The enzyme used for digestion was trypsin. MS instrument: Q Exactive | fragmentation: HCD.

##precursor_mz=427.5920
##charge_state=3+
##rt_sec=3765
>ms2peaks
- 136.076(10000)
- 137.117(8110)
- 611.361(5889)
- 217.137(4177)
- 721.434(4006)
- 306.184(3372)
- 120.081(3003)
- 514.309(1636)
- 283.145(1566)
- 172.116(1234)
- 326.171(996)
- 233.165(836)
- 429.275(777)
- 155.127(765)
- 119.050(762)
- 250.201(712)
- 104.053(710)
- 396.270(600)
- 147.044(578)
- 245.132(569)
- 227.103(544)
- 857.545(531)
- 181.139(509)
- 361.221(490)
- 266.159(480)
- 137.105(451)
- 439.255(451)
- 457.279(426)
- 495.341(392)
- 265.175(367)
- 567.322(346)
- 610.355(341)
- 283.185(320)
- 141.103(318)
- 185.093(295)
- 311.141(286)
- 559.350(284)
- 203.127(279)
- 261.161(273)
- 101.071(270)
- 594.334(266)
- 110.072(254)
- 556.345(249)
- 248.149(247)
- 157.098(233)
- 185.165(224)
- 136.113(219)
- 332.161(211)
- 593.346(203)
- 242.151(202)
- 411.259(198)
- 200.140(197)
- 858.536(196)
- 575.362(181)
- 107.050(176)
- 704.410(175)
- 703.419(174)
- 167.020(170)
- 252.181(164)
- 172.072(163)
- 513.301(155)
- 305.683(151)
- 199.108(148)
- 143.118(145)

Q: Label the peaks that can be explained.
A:
155.127  y1
283.185  y2
396.270  y3
495.341  y4
721.434  y6
361.221  y6²⁺
857.545  y7
429.275  y7²⁺
559.350  y9²⁺
311.141  b2
137.117  y1-H2O
265.175  y2-H2O
266.159  y2-NH3
703.419  y6-H2O
704.410  y6-NH3
283.145  a2
326.171  PEV internal
439.255  PEVL internal
101.071  Q immonium
120.081  F immonium
136.076  Y immonium

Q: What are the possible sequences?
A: YFLK[+8.0142]PEVLQK[+8.0142] (99%)